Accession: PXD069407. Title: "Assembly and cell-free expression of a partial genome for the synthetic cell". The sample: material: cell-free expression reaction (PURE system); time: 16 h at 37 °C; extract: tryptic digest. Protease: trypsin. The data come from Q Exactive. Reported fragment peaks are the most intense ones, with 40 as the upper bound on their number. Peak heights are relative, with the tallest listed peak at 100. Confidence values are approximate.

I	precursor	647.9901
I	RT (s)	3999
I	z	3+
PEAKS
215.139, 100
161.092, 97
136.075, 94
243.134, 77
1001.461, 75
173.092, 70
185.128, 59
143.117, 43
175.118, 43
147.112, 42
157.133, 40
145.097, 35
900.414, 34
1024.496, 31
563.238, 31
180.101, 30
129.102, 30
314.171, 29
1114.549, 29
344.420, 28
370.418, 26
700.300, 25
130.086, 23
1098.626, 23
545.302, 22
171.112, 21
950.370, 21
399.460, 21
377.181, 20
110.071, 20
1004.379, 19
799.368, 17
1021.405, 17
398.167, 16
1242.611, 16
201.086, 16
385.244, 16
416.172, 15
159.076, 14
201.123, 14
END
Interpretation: IEAVTGEGAITTVHADSDR
Estimated probability: 99%
Formula: C80H132N24O32 | Calculated mass: 1940.9439 Da | Mass error: +2.3 ppm | Share of listed intensity explained: 37% | Measured neutral mass: 1940.948 Da | Stretches of unproven order: I1-E2, V4-E7, G8-A9, A15-D16, S17-D18
Annotated peaks:
110.071 imm(H)
175.118 y1+
215.139 a2+
243.134 b2+
314.171 b3+
377.181 y3+
563.238 y5+
700.300 y6+
799.368 y7+
900.414 y8+
1001.461 y9+
1114.549 y10+
1242.611 y12+